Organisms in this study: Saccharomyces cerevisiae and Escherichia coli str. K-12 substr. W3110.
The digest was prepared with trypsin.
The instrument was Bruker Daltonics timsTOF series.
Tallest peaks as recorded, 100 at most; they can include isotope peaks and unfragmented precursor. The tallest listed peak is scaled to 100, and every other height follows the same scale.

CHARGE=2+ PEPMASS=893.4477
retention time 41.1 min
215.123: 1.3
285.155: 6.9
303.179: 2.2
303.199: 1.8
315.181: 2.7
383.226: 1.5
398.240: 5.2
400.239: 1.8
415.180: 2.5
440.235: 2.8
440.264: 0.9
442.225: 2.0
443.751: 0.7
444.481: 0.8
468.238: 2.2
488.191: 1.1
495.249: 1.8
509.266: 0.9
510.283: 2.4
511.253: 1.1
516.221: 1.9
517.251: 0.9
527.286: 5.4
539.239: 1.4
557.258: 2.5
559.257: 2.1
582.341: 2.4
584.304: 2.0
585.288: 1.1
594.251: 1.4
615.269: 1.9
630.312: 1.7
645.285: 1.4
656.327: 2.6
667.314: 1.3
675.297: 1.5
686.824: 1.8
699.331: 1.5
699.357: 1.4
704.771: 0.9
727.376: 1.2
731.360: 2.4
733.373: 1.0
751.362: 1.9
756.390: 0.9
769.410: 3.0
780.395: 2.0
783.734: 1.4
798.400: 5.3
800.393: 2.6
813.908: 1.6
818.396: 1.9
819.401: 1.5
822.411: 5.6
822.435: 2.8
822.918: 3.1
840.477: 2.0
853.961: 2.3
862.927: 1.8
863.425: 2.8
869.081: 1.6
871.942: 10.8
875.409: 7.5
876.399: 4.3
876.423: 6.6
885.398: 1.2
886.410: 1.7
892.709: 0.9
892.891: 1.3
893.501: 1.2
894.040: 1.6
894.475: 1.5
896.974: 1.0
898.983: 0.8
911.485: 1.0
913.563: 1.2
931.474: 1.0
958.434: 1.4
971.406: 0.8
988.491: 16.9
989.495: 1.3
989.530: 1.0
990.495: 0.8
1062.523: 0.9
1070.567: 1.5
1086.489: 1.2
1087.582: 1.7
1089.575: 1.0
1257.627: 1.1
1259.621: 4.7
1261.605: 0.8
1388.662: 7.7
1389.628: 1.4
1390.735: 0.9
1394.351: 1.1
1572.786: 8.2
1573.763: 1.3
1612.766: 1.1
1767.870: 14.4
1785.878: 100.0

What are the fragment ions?
y3+ (303.179); y4+ (440.235); y6+ (731.360); y7+ (818.396); y8+ (875.409); y9+ (988.491); y10+ (1087.582); y12+ (1259.621); y12++ (630.312); y13+ (1388.662); y14++ (751.362); y15+ (1572.786); y16++ (822.411); b3+ (285.155); b4+ (398.240); b5+ (527.286); b6+ (584.304); b7+ (699.331); b8+ (798.400); b9+ (911.485); y7-H2O+ (800.393); y16-NH3++ (813.908); b5-H2O+ (509.266); b8-H2O+ (780.395); LEGD internal (415.180); SYQH internal (516.221); y7+ 13C (819.401); y16++ 13C (822.918); y9+ 13C (989.495); y9+ 13C2 (990.495)

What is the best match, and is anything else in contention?
(carb)-VAALEGDVLGSYQHGAR
Conf.: good, 85%
Other candidates: none found

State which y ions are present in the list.
y3, y4, y6, y7, y8, y9, y10, y12, y13, y14, y15 and y16.

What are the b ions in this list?
b3, b4, b5, b6, b7, b8 and b9.

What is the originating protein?
Elongation factor Ts (tsf, P0A6P3, Escherichia coli), residues 135 to 151.